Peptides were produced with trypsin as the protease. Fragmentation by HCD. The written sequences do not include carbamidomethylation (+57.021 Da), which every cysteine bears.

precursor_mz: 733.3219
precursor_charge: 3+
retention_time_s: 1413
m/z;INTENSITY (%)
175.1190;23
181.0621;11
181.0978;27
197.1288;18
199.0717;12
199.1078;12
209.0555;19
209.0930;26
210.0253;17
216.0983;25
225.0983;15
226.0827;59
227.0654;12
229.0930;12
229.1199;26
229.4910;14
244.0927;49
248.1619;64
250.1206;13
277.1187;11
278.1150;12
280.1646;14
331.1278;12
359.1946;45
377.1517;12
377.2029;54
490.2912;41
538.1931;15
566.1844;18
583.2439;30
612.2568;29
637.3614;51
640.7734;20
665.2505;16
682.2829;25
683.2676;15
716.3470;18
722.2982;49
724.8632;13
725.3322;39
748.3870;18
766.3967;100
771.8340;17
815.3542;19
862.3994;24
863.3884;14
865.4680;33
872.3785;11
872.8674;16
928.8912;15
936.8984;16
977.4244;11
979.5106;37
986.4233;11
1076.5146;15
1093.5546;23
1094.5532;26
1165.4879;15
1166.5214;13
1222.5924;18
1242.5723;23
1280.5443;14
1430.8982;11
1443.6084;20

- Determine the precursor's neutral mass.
  Taking the proton mass 1.00728 off the m/z and then multiplying by 3 gives 2196.944 Da.

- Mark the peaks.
  y1: 175.1190
a2: 199.1078
b2-18: 209.0930
y3^2+: 225.0983
internal-ENS: 331.1278
y4: 612.2568
y10^2+: 640.7734
y11^2+: 722.2982
y5: 725.3322
y12^2+: 771.8340
y13^2+: 815.3542
y6: 862.3994
y14^2+: 872.3785
y15^2+: 936.8984
y7: 977.4244
y16^2+: 986.4233
y9: 1165.4879
y10: 1280.5443
y11: 1443.6084

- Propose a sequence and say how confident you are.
  EPVENSVYDSTDHIYNCR 99%
Probably co-isolated: ENENNVEFIETK, 2+, precursor 733.35. Ions: b2 244.0927, y2 248.1619, y3 377.2029, y4 490.2912, y6 766.3967, y7 865.4680, y8 979.5106, y9 1093.5546, y10 1222.5924